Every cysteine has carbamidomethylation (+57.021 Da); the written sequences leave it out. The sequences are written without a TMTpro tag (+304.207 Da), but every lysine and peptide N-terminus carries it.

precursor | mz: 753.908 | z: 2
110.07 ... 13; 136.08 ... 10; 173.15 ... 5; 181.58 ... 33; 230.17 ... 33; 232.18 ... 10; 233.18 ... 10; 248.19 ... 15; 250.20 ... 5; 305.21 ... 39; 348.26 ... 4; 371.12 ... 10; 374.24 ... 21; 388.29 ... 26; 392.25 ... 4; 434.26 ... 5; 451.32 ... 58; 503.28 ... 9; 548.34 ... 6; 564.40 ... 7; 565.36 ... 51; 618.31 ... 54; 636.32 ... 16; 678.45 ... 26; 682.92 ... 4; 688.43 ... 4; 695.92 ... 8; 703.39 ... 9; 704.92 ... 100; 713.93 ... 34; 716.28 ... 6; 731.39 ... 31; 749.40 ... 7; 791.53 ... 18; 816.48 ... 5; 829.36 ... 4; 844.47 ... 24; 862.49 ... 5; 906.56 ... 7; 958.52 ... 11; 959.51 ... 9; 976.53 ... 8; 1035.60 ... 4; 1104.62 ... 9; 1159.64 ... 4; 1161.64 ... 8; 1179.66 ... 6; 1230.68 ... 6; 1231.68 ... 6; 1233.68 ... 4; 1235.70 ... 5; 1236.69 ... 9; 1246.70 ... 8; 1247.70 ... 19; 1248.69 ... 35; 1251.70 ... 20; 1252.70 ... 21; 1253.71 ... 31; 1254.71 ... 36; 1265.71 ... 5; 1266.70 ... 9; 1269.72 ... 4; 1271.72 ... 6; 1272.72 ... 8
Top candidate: S[+79.9663]EDIINK
Assignment confidence: 0.85
Lower-ranked matches: S[+79.9663]EDILNK (0.10)
Formula: C50[13C]14H110N11[15N]4O23P
Theoretical neutral mass: 1505.7988 Da
Cleavages seen: 6 of 6
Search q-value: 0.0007
Measured neutral mass: 1505.801 Da
Residues the ladder does not order: none
Identified fragments (best match): y1 = 451.32, y2 = 565.36, y3 = 678.45, y4 = 791.53, y5 = 906.56, y6 = 1035.60, b3 = 716.28, b4 = 829.36, y2-NH3 = 548.34, b2-H3PO4 = 503.28, b3-H3PO4 = 618.31, b4-H3PO4 = 731.39, b5-H3PO4 = 844.47, b6-H3PO4 = 958.52, parent-H3PO4 2+ = 704.92, tag ion = 305.21

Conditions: The sample was prepared from Plasmodium falciparum 3D7. The proteins were cleaved with trypsin. How were the spectra acquired? On Orbitrap Eclipse, using HCD.